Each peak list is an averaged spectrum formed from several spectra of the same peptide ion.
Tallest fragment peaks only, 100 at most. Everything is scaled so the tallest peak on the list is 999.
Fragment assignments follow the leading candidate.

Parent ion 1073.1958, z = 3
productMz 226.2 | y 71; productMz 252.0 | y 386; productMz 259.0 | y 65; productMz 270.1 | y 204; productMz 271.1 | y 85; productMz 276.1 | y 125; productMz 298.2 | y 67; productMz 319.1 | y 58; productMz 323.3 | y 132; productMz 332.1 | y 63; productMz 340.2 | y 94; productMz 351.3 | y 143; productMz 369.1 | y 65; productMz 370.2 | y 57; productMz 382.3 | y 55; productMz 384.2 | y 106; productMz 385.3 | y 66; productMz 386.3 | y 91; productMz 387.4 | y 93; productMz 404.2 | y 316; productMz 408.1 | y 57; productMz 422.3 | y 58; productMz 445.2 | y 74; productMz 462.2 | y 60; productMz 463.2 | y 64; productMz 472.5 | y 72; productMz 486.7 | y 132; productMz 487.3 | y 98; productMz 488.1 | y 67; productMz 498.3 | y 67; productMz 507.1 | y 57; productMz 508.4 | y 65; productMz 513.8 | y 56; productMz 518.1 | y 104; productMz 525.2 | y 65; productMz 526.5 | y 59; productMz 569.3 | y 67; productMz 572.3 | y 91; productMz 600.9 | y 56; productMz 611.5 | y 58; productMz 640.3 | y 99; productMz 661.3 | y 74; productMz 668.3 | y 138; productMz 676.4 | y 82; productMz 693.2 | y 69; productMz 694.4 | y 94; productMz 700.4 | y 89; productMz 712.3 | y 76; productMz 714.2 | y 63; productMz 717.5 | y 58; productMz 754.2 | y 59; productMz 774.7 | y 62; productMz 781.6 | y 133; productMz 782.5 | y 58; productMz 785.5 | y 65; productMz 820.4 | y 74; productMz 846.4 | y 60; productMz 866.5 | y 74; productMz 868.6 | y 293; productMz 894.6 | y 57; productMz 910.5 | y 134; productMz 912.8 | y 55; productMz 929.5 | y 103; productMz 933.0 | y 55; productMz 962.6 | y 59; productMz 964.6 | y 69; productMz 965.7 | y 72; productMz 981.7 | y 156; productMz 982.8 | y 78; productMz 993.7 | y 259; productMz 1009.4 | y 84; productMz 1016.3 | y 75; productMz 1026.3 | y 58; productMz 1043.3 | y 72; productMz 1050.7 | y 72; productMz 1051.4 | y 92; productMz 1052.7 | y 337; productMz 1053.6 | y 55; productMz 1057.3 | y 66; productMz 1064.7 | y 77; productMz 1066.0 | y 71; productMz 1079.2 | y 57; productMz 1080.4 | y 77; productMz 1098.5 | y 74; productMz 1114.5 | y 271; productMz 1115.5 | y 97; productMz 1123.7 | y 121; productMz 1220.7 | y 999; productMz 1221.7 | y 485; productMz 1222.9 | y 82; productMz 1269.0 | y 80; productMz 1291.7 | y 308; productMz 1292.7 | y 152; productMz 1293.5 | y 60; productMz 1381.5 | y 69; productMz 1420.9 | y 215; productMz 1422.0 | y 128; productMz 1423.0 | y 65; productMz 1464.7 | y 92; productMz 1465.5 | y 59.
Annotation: 276.1 -> b2+, 387.4 -> y3+, 404.2 -> b3+, 572.3 -> b5+, 668.3 -> y6+, 700.4 -> b6+, 781.6 -> y7+, 782.5 -> y7+ isotope, 868.6 -> y17++, 910.5 -> y8+, 981.7 -> y9+ or y30+++, 1052.7 -> y10+, 1053.6 -> y10+ isotope, 1114.5 -> b11+, 1115.5 -> b11+ isotope, 1123.7 -> y11+ or y23++, 1220.7 -> y12+, 1221.7 -> y12+ isotope, 1291.7 -> y13+, 1292.7 -> y13+ isotope, 1420.9 -> y14+, 1422.0 -> y14+ isotope, 1464.7 -> b15-H2O+, 1465.5 -> b15-H2O+ isotope
Top candidate: M(ox)QQPAQSNAAAPATVPSMEAPAAAEISGHIVR
Probability correct: 0.99
Alternative assignments: n/a
Modified residues: oxidation on M1
Elemental formula: C135H221N41O46S2
Monoisotopic mass: 3216.5656 Da
Share of listed intensity explained: 44%
Bonds covered: 14 of 31
Source protein: Biotin carboxyl carrier protein of acetyl-CoA carboxylase (accB, P0ABD8)
Protein positions: 53-84
Organism: Escherichia coli
Order not fixed by the main ion series: M1-Q2, P4-A5, S7-A11, P12-V15, P16-M18, P21-A22, S27-H29, I30-R32

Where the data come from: In terms of species, the sample is from Escherichia coli. Ion dissociation was performed by HCD. MS2 resolution: low (0.5 m/z tolerance).